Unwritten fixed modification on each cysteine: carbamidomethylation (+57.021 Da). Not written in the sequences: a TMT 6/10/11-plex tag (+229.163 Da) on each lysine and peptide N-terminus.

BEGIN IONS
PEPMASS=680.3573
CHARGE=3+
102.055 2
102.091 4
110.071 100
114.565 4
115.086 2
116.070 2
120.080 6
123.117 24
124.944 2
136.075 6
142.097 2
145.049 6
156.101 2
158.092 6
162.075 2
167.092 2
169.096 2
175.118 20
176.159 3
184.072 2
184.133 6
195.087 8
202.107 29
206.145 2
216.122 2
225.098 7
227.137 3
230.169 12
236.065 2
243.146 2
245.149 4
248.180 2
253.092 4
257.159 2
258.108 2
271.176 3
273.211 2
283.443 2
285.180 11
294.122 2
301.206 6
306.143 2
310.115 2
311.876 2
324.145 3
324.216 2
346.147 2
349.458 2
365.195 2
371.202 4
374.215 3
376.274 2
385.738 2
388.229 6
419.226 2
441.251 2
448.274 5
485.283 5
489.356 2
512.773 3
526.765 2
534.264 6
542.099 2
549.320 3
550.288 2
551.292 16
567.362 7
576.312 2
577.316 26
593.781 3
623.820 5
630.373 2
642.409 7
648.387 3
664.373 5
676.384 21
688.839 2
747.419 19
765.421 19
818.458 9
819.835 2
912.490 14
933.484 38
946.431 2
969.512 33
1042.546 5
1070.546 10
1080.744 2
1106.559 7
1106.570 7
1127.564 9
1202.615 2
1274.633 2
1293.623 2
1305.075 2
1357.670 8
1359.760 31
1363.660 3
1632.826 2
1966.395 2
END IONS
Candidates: {"AFEVAADHGFTIYGGVR": "high, 99%"}
PTMs: only the fixed ones; Chemical formula: C91[13C]4H140N23[15N]O26; Mass error: +1.3 ppm; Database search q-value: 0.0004; Protein's organism: Nematostella vectensis; Precursor neutral mass: 2038.050 Da; Order taken from the database: G14-V16
Explained peaks: 110.071: immonium H; 933.484: b7+; 969.512: y9+; 577.316: b3+; 676.384: b4+; 175.118: y1+; 747.419: b5+; 765.421: y7+; 551.292: y5+; 912.490: y8+; 230.169: tag ion; 1070.546: b8+; 1127.564: b9+; 818.458: b6+; 1357.670: b11-H2O+; 195.087: HG internal; 1106.570: y10+; 225.098: DH-CO internal; 136.075: immonium Y; 301.206: b1+; 120.080: immonium F; 534.264: y5-NH3+; 388.229: y4+; 158.092: y1-NH3+; 664.373: y6+; 1042.546: a8+; 448.274: b2+; 371.202: y4-NH3+; 253.092: DH internal; 549.320: a3+; 648.387: a4+; 1363.660: y13+; 1274.633: b10+; 273.211: a1+; 258.108: AAD internal; 102.055: immonium E; 257.159: y2-NH3+; 306.143: GFT internal; 419.226: GFTI internal; 167.092: HG-CO internal; 526.765: b8-H2O++; 310.115: DHG internal

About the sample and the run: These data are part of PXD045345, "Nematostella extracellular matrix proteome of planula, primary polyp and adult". Derived from Nematostella vectensis. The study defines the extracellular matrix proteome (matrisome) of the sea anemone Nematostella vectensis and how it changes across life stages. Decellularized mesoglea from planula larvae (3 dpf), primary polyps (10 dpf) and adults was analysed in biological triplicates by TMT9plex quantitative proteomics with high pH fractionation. Experimental condition: material: decellularized mesoglea (extracellular matrix). Protease: trypsin. Mass spectrometer used: Q Exactive.